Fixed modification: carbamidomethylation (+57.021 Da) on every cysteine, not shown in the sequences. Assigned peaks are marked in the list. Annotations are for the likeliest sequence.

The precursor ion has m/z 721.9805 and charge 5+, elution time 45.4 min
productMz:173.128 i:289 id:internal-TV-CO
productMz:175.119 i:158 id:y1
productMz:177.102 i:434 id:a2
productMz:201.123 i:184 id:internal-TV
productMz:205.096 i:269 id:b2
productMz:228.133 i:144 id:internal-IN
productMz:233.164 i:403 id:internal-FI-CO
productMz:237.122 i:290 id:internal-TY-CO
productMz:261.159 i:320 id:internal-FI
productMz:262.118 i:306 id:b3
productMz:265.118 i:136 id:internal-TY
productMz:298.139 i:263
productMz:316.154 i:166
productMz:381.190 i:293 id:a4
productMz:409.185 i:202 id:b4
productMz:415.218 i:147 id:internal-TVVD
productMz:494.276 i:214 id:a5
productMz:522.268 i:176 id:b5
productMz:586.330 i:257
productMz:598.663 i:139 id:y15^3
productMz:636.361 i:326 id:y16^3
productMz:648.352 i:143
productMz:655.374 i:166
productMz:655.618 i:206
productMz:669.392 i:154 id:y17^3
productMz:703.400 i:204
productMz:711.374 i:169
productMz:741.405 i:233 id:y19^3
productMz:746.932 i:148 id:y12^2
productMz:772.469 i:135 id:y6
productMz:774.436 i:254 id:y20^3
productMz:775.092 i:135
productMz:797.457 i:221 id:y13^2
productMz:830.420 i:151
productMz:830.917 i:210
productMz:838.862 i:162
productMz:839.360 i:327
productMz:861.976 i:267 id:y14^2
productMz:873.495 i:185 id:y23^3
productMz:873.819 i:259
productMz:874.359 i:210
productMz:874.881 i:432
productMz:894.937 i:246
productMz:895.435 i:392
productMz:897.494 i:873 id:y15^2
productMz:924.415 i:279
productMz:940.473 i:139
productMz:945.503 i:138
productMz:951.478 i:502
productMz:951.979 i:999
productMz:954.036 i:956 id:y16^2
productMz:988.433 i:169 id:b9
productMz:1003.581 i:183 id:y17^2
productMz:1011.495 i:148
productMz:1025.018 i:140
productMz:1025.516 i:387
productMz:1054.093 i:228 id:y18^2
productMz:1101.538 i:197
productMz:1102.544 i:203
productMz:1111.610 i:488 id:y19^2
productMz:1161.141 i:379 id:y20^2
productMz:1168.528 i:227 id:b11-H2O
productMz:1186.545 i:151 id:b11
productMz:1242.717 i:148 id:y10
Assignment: GFGFITYSDPTVVDTVIAETHIINDKQVEIKR
Est. probability: 99%
Share of listed intensity explained: 58% | Bonds covered: 18 of 31 | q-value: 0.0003 | From protein: G-strand specific single-stranded telomere-binding protein 1 (GTBP1, E2F3S8) | Location: 57-88

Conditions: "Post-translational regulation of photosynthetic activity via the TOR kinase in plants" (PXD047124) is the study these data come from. This one is from Nicotiana benthamiana. Experimental condition: material: leaf; treatment: vehicle (DMSO). Proteins were proteolysed with trypsin. Which instrument and fragmentation? Q Exactive and HCD.